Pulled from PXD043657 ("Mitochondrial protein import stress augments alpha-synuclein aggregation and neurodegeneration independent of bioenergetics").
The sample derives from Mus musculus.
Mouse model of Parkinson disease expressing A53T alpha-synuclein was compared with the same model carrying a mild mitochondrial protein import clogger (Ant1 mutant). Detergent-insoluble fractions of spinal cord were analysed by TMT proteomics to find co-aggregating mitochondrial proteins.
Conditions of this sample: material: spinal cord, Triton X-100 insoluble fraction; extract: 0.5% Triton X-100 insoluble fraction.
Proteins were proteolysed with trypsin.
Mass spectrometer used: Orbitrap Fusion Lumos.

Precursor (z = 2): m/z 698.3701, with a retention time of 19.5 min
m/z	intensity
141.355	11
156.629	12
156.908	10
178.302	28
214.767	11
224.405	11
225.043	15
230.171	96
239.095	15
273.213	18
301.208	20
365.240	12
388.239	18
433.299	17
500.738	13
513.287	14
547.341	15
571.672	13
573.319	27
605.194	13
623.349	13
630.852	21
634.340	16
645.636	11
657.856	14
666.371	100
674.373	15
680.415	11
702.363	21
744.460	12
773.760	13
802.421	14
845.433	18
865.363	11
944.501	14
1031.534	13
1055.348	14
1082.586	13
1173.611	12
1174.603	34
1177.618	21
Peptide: (tmt)-ASGQEM(ox)NGK(tmt)
Conf.: 99%
Theoretical neutral mass: 1394.7230 Da
Matched intensity: 45%
Bond coverage: 6 of 8
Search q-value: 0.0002
Protein: Tubulin polymerization-promoting protein family member 3 (Tppp3, Q9CRB6)
Protein positions: 25-33
Organism: Mus musculus
Neutral mass: 1394.726 Da
Residues the ladder does not order: G3-Q4, G8-K9
Marked peaks: 433.30: y2, 547.34: y3, 301.21: b1, 388.24: b2, 573.32: b4, 702.36: b5, 944.50: y7-CH4SO, 1031.53: y8-CH4SO, 273.21: a1, 666.37: p-CH4SO++, 230.17: whole tag